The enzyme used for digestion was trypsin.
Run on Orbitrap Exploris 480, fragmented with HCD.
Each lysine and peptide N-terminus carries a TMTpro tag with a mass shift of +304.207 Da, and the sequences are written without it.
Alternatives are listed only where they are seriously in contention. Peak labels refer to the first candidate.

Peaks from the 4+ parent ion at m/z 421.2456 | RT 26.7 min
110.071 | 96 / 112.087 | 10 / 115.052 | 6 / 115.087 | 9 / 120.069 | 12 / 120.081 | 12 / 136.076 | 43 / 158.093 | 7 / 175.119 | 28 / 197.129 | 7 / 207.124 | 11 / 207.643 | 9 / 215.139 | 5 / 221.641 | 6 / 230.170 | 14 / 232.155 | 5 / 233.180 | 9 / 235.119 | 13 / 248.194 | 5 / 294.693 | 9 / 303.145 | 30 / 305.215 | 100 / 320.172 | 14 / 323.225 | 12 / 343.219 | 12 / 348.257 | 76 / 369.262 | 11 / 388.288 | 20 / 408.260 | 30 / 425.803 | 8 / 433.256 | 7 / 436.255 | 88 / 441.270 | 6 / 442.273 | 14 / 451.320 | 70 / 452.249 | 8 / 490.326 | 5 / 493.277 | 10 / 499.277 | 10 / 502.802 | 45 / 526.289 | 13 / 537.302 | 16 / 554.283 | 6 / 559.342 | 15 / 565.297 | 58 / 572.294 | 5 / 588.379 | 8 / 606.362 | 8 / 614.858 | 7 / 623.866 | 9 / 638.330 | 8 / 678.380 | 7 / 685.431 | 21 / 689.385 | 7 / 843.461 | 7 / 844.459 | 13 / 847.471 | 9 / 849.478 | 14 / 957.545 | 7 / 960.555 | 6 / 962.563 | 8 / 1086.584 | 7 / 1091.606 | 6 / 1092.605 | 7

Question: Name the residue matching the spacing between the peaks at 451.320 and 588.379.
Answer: Observed 137.059, residue mass 137.059, matched to histidine (H).

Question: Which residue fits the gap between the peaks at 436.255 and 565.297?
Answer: Difference 129.042, in line with glutamate (E) (residue mass 129.043).

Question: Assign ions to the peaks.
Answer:
451.32: y1
588.38: y2
294.69: y2^2
685.43: y3
343.22: y3^2
502.80: y5^2
559.34: y6^2
623.87: y7^2
436.26: b1
565.30: b2
678.38: b3
499.28: b5^2
614.86: y7-H2O^2
408.26: a1
537.30: a2
207.12: PH-CO internal
235.12: PH internal
320.17: YR internal
433.26: IYR internal
554.28: YRPH internal
110.07: immonium H
112.09: immonium R-NH3
136.08: immonium Y
305.22: intact tag

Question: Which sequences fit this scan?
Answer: MEIYRPHK, very strong, 99%

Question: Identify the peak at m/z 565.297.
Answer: Identity of m/z 565.297: b2 - the first 2 residues (ME), charge 1+.

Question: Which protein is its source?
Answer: Histone deacetylase 1 (HDAC1, Q13547), residues 51 to 58 (not unique: other genes encoding it, 1).